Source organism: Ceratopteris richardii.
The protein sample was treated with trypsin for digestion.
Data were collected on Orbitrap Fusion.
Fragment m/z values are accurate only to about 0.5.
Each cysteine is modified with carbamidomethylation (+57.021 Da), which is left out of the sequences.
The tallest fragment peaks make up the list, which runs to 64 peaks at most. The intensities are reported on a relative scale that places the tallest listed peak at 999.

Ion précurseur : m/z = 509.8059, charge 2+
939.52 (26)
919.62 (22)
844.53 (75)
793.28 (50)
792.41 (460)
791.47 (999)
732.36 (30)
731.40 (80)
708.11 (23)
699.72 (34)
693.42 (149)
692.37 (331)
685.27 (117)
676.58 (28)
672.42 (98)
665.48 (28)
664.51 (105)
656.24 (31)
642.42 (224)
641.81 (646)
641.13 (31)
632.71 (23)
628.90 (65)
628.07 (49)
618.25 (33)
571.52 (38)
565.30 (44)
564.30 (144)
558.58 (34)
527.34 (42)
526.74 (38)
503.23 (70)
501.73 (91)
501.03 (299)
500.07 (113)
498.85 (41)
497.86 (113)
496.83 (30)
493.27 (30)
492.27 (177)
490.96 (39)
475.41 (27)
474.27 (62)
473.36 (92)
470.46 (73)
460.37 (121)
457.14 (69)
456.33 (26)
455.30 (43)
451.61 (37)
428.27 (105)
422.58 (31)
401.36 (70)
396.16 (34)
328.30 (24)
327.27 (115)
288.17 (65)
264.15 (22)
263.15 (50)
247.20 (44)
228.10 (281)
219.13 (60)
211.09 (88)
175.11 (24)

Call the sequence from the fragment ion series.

Converting the precursor at m/z 509.8059 (2+) to neutral mass gives 1017.597 Da.

y ions read from the C-terminal end; the starting point is water plus a proton (19.018):
y1 175.11: +156.09 = R
y2 288.17: +113.06 = L/I
y3 401.36: +113.19 = L/I
y4 564.30: +162.94 = Y
y5 692.37: +128.07 = K/Q
y6 791.47: +99.10 = V
y7 919.62: +128.15 = K/Q
Final y -> MH+: 98.98 = V

With a proton (1.007) as the starting point, the b ladder from the N-terminus reads:
b2 228.10: +227.09 = a gap that fits A + R, or K/Q + V, or L/I + N (order open)
b3 327.27: +99.17 = V
b4 455.30: +128.03 = K/Q
b5 618.25: +162.95 = Y
b6 731.40: +113.15 = L/I
b7 844.53: +113.13 = L/I
From the final b ion to the whole peptide (MH+ minus water): 156.06 = R

It matches VQVQYLLR, which is 1017.597 Da by calculation. The ladders do not distinguish L from I or K from Q.

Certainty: 99%
Identified fragments: 791.47 -> y6 | 792.41 -> y6 M+1 | 692.37 -> y5 | 501.03 -> parent-H2O++ | 228.10 -> b2 | 693.42 -> y5 M+1 | 564.30 -> y4 | 460.37 -> y7++ | 327.27 -> b3 | 211.09 -> b2-NH3 | 731.40 -> b6 | 844.53 -> b7 | 401.36 -> y3 | 288.17 -> y2 | 565.30 -> y4 M+1 | 455.30 -> b4 | 618.25 -> b5 | 732.36 -> b6 M+1 | 175.11 -> y1 | 919.62 -> y7